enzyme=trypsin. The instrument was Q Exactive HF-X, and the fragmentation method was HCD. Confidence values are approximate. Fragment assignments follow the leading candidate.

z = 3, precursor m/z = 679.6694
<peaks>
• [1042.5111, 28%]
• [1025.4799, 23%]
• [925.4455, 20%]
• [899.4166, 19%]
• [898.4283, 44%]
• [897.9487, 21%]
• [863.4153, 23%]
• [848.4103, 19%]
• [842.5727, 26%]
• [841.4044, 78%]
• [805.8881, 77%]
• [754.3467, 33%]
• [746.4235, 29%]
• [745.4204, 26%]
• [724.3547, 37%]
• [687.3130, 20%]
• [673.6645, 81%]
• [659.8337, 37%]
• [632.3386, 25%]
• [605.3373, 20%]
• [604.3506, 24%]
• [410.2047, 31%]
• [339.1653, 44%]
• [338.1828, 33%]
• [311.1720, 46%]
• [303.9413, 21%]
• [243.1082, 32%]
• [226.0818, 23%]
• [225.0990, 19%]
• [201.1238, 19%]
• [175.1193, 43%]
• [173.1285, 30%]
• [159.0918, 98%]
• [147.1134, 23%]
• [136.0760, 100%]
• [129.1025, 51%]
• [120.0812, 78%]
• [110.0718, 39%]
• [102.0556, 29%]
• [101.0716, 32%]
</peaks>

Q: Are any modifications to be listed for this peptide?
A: Yes, report carbamidomethylation on C9.

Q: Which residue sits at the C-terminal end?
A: Arginine (R).

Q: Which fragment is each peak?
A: {"y1 +R": 175.1193, "y5": 632.3386, "y6 +L": 745.4204, "y8 +C[Carbamidomethyl]H": 1042.5111, "y10²⁺ +YL": 659.8337, "y11²⁺ +E": 724.3547, "y12²⁺ +Y": 805.8881, "y13²⁺ +A": 841.4044, "y14²⁺ +I": 897.9487, "b2 +QN": 243.1082, "y8-NH3": 1025.4799, "b2-H2O": 225.0990, "b2-NH3": 226.0818, "b3-H2O": 338.1828, "b3-NH3": 339.1653, "b4-NH3": 410.2047, "a1": 101.0716, "precursor-H2O³⁺": 673.6645, "imm E": 102.0556, "imm H": 110.0718, "imm Y": 136.0760}

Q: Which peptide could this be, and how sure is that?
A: QNIAYEYLC[Carbamidomethyl]HLEEAKR - 99%

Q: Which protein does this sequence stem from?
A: Ras GTPase-activating-like protein IQGAP2 (Iqgap2, Q3UQ44), residues 34 to 49.